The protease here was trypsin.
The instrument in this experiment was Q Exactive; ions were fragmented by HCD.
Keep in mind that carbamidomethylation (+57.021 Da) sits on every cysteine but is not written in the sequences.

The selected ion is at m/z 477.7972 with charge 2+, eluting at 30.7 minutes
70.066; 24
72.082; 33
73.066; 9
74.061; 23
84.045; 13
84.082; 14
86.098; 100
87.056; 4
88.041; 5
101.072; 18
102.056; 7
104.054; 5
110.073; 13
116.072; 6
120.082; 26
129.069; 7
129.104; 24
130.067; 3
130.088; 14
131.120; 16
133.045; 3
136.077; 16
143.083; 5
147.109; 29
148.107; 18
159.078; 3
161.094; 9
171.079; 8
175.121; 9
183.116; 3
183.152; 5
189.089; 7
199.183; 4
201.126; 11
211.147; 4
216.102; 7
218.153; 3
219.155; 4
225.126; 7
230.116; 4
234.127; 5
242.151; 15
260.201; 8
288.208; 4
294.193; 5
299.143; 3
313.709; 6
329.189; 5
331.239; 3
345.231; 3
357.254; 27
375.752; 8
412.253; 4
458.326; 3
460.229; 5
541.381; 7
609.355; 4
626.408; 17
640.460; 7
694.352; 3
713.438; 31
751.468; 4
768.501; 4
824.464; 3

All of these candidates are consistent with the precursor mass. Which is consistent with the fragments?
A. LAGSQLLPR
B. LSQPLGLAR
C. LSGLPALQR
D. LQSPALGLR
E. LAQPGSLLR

D fits best.

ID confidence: 0.98
Interpreted peaks: 70.066 is imm P, 84.045 is imm Q-NH3, 86.098 is imm L/I, 101.072 is imm Q, 175.121 is y1, 225.126 is b2-NH3, 242.151 is b2, 288.208 is y2, 313.709 is y6^2, 329.189 is b3, 345.231 is y3, 412.253 is y8-H2O^2, 626.408 is y6, 713.438 is y7, 824.464 is y8-NH3